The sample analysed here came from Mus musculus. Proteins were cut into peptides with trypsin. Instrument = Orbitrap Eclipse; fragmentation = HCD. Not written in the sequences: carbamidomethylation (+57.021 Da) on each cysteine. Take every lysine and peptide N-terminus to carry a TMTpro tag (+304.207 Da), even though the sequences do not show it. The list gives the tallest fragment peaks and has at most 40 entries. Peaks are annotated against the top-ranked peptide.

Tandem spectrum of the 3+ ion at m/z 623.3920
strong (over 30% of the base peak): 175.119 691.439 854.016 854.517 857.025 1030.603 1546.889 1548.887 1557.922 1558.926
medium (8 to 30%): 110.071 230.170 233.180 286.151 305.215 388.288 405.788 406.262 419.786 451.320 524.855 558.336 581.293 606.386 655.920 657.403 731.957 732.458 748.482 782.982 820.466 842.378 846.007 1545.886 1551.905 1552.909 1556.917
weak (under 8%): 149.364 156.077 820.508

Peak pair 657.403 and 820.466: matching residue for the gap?
Between the peaks lies a gap of 163.063, matching tyrosine (Y), for which the residue mass is 163.063.

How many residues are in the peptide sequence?
11 residues in total.

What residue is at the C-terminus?
That is arginine (R).

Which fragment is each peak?
y1	175.119
y2-NH3	286.151
intact tag	305.215
b1	406.262
b2^2	419.786
b4^2	524.855
y5	558.336
b5^2	606.386
b6^2	655.920
y6	657.403
b7^2	691.439
y10^2	731.957
y10^2 iso1	732.458
y7	820.466
y9	1030.603

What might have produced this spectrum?
1. TKPLYVALAQR [99%]